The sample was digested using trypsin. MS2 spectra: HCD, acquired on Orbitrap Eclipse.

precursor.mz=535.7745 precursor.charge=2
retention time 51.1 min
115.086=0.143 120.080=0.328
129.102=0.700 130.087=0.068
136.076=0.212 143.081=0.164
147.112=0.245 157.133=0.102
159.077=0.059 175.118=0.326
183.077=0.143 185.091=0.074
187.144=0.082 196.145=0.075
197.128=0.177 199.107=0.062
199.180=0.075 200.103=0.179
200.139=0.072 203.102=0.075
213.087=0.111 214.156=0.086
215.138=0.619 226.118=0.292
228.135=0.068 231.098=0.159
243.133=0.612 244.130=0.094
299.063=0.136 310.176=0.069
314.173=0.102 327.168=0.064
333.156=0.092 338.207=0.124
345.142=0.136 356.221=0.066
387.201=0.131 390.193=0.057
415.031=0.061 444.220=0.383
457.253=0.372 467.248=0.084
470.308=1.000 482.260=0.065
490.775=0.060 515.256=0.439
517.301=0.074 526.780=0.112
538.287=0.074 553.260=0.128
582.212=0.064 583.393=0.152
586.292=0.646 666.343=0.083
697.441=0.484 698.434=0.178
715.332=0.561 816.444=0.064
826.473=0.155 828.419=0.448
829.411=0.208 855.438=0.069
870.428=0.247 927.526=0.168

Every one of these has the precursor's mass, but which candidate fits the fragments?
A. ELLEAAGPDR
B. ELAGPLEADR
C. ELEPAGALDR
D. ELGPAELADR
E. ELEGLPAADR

A.

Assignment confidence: very high, 99%
Interpreted peaks:
y6 586.292
a2 215.138
b2 243.133
y7 715.332
y8 828.419
y5 515.256
y4 444.220
y1 175.118
int. AGP 226.118
int. AAG 200.103
y3 387.201
b3-H2O 338.207
b4-H2O 467.248
b7-H2O 666.343
b5-H2O 538.287
b3 356.221
Probably co-isolated: AATENIPVVR (2+, m/z 535.30): b2 143.081, b3 244.130, y4 470.308, y5 583.393, y7 826.473, y8 927.526